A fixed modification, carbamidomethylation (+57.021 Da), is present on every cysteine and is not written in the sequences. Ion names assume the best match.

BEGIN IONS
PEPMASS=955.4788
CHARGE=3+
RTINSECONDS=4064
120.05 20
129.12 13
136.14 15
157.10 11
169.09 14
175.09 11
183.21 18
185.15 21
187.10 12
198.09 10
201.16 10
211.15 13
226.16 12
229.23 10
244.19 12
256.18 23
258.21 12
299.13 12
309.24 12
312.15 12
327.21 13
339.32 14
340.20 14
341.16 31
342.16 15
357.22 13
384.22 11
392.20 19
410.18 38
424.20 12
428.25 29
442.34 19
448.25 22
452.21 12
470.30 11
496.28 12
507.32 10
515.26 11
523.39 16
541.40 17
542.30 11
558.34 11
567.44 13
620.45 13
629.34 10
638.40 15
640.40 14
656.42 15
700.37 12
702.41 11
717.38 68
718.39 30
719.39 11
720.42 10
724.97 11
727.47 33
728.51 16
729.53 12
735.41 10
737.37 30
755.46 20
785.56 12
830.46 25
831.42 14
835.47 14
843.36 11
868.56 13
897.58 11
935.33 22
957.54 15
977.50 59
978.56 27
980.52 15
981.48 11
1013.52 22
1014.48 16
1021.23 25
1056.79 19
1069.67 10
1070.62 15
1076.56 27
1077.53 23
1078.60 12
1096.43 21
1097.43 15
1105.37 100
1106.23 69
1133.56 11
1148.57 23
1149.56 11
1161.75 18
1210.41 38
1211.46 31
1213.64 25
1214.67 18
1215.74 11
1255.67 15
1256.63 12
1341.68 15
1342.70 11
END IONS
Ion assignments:
- y20++, 1105.37
- y6+, 717.38
- y8+, 977.50
- y22++, 1210.41
- y6+ isotope, 718.39
- y9+, 1076.56
- y8+ isotope, 978.56
- y18++, 1021.23
- y7+, 830.46
- y10+, 1213.64
- y9+ isotope, 1077.53
- y3+, 448.25
- imm. F, 120.05
- y19++, 1056.79
- y10+ isotope, 1214.67
- y21++, 1161.75
- b7+, 656.42
- y11+, 1341.68
- b2-H2O+, 169.09
- y7+ isotope, 831.42
- y5+, 620.45
- b2+, 187.10
- b3+, 244.19
- y13++, 785.56
- y6-NH3+, 700.37
- y1+, 175.09
- y1-H2O+, 157.10
- a6+, 515.26
- y11+ isotope, 1342.70
- b8-H2O+, 735.41
Proposed peptide: EGGTTPLPAGDTVVDIQHVFLPGDCLR - 99%
Molecular formula: C125H198N34O41S; Calculated monoisotopic mass: 2863.4174 Da; Precursor mass error: -1.0 ppm; Intensity explained: 39%; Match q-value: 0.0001; Order not shown by the fragments: E1-G2, G10-V14, D15-I16, G23-D24, C25-L26

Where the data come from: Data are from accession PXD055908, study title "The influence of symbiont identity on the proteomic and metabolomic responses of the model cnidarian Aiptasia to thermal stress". Species: Exaiptasia diaphana. Conditions of this sample: material: host tissue fraction (symbionts removed). The proteins underwent trypsin digestion. Instrument and fragmentation method: Orbitrap Fusion Lumos, HCD. Expect fragment mass errors of up to 0.5 m/z.